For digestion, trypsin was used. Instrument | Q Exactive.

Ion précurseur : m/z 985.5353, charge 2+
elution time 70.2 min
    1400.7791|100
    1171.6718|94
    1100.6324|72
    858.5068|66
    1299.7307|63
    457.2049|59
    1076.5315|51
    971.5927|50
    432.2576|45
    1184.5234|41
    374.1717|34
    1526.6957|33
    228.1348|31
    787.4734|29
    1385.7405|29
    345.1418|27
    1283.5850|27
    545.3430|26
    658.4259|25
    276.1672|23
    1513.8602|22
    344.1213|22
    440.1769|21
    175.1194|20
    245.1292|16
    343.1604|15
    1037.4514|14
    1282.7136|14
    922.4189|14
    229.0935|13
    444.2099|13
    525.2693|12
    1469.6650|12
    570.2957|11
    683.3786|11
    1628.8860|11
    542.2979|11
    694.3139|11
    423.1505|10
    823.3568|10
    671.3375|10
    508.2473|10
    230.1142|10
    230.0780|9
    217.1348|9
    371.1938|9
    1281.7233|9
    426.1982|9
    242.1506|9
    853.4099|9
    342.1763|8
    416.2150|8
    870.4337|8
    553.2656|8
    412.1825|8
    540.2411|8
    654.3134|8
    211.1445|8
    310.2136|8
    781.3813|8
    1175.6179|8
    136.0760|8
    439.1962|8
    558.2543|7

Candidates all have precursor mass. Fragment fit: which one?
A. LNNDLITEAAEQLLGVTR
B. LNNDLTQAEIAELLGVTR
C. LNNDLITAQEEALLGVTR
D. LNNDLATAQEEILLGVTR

Answer: B (LNNDLTQAEIAELLGVTR). b and y ions matched in the spectrum: 13 for A, 19 for B, 14 for C and 12 for D.

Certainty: 99%
Peak labels: {"175.1194": "y1", "228.1348": "b2", "229.0935": "internal NN", "230.0780": "internal ND", "230.1142": "internal TQ", "276.1672": "y2", "342.1763": "b3", "343.1604": "internal NDL", "344.1213": "internal NND", "432.2576": "y4", "439.1962": "b4-H2O", "440.1769": "b4-NH3", "444.2099": "internal NDLT", "457.2049": "b4", "545.3430": "y5", "553.2656": "b5-NH3", "654.3134": "b6-NH3", "658.4259": "y6", "671.3375": "b6", "781.3813": "b7-H2O", "787.4734": "y7", "853.4099": "b8-NH3", "858.5068": "y8", "870.4337": "b8", "971.5927": "y9", "1100.6324": "y10", "1171.6718": "y11", "1281.7233": "y12-H2O", "1282.7136": "y12-NH3", "1299.7307": "y12", "1400.7791": "y13", "1513.8602": "y14", "1628.8860": "y15"}